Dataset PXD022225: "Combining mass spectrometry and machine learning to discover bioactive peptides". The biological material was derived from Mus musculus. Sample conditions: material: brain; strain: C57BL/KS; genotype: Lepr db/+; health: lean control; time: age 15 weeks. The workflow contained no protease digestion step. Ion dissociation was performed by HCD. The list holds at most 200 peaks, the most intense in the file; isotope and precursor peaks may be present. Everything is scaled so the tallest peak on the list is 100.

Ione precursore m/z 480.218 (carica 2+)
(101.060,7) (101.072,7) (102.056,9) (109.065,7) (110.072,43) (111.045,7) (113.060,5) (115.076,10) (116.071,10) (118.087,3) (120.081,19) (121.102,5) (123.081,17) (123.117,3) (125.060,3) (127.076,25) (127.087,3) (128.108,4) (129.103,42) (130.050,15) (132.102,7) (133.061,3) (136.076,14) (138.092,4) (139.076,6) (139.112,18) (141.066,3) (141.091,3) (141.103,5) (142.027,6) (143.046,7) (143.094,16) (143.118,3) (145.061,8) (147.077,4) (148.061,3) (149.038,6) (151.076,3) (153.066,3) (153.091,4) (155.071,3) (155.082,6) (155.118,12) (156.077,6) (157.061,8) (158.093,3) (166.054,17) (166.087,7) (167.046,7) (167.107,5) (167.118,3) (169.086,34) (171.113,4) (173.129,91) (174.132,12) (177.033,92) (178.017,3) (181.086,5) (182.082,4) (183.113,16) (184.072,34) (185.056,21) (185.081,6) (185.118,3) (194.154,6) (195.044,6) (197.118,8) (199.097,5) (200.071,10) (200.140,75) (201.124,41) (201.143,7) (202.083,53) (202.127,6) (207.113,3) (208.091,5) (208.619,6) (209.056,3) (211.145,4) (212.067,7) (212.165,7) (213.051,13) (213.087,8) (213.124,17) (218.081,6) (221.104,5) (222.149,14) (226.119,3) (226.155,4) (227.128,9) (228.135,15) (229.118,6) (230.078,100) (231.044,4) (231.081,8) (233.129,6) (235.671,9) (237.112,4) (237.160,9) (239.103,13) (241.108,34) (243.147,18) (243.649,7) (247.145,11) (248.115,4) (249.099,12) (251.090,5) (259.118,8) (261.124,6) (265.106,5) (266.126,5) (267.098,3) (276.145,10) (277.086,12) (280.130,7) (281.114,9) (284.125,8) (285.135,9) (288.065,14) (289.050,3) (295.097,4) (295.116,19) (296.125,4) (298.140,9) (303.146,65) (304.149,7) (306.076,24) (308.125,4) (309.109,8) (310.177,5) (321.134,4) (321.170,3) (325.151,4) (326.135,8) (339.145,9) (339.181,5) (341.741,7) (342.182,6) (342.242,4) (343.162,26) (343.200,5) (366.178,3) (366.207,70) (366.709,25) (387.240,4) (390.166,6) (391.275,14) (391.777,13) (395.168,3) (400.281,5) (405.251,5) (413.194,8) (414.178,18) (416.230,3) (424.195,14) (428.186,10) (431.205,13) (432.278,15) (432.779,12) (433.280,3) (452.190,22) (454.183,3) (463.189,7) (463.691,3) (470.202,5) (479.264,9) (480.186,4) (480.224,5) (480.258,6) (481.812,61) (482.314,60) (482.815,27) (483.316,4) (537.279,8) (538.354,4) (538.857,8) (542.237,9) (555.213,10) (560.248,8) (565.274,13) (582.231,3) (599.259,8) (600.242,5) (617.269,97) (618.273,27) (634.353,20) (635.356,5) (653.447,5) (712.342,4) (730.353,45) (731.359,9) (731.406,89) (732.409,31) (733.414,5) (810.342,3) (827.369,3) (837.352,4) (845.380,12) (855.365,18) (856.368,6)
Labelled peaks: 166.087 -> y1+; 303.146 -> y2+; 431.205 -> y3+; 560.248 -> y4+; 617.269 -> y5+; 730.353 -> y6+; 845.380 -> y7+; 230.078 -> b2+; 343.162 -> b3+; 285.135 -> y2-H2O+; 413.194 -> y3-H2O+; 414.178 -> y3-NH3+; 542.237 -> y4-H2O+; 599.259 -> y5-H2O+; 600.242 -> y5-NH3+; 712.342 -> y6-H2O+; 827.369 -> y7-H2O+; 212.067 -> b2-H2O+; 213.051 -> b2-NH3+; 325.151 -> b3-H2O+; 326.135 -> b3-NH3+; 202.083 -> a2+; 395.168 -> EQH internal; 452.190 -> GEQH internal; 101.072 -> imm Q; 102.056 -> imm E; 110.072 -> imm H; 120.081 -> imm F; 231.081 -> b2+ 13C; 304.149 -> y2+ 13C; 618.273 -> y5+ 13C; 731.359 -> y6+ 13C
Best candidate: NDLGEQHF, high, 99%
Modified residues: none
Molecular formula: C41H58N12O15
Monoisotopic mass: 958.4145 Da
Intensity explained: 26%
Cleavages seen: 7 of 7
Protein's organism: Mus musculus
Neutral mass: 958.421 Da